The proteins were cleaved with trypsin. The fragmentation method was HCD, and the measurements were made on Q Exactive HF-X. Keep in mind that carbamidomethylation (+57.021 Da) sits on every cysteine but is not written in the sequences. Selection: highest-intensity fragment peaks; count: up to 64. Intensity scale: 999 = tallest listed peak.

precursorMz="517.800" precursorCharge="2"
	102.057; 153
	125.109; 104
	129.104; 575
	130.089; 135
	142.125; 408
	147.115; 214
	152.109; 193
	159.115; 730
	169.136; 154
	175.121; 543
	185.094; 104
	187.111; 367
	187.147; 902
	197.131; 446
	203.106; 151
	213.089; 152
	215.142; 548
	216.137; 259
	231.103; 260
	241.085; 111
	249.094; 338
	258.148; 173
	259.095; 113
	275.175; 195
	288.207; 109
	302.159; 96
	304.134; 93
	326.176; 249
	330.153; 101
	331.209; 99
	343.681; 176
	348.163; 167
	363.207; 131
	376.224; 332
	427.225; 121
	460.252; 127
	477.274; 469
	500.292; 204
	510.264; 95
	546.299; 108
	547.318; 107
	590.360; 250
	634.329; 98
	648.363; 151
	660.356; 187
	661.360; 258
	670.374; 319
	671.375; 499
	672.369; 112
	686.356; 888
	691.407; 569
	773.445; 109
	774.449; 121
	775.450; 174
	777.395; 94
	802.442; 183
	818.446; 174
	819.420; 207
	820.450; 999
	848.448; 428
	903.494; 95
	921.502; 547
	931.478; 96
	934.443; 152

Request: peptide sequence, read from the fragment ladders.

The precursor at m/z 517.800, charge 2+, has a neutral mass of 1033.585 Da.

Take water plus a proton (19.018) as the start and read the y series from the C-terminus:
y1 147.115: +128.097 = K
y2 275.175: +128.060 = Q
y3 376.224: +101.049 = T
y4 477.274: +101.050 = T
y5 590.360: +113.086 = L/I
y6 691.407: +101.047 = T
y7 820.450: +129.043 = E
y8 921.502: +101.052 = T
From the last y ion to the intact peptide (MH+): 113.09 = L/I

The peptide that matches is LTETLTTQK, with a calculated mass of 1033.566 Da. The steps do not tell L from I, so the letters chosen there are not shown by the ladders.

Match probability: 0.99
Peak annotations: y7+ at 820.450 | a2+ at 187.147 | y1-H2O+ at 129.104 | y6+ at 691.407 | b2+ at 215.142 | y8+ at 921.502 | y4+ at 477.274 | b2-H2O+ at 197.131 | y3+ at 376.224 | y5+ at 590.360 | b3-H2O+ at 326.176 | y1+ at 147.115 | y2+ at 275.175 | y7-H2O+ at 802.442 | y2-NH3+ at 258.148 | immonium E at 102.057 | y1-NH3+ at 130.089 | b4-H2O+ at 427.225 | y8-H2O+ at 903.494